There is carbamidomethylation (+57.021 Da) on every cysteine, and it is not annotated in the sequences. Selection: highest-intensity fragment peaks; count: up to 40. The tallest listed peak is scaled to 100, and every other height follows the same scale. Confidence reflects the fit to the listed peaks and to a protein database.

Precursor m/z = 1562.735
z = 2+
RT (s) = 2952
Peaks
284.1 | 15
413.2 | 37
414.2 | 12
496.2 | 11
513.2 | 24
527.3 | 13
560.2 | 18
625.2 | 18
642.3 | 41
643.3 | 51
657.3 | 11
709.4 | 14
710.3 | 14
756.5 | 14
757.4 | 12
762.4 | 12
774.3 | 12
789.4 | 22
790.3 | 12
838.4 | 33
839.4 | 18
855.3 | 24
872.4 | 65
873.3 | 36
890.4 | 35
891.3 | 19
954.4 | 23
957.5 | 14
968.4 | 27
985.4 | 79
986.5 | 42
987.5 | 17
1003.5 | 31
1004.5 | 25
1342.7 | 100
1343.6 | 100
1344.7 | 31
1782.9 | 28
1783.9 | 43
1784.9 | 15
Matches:
* DNPDAEFTIPEIPETIPQYSYDDLVDK (prob. 90%)
Modified residues: none
Calculated monoisotopic mass: 3123.4448 Da
Share of listed intensity explained: 52%
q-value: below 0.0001
Residues whose order the peaks leave open: D1-A5, P10-Y19, S20-K27
Matched peaks:
ion	m/z
b5-NH3	496.2
b5	513.2
b6-NH3	625.2
b6	642.3
b7	789.4
b7 M+1	790.3
b8-H2O	872.4
b8-H2O M+1	873.3
b8	890.4
b8 M+1	891.3
y8	954.4
b9-H2O	985.4
b9-H2O M+1	986.5
b9	1003.5
b9 M+1	1004.5
y11 or b12	1342.7
y15 or b16	1782.9

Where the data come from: The sample material stems from Nitrosopumilus maritimus SCM1. Cleaved with trypsin. Data were collected on Orbitrap Fusion. The fragment scans are low resolution (about ±0.5 m/z).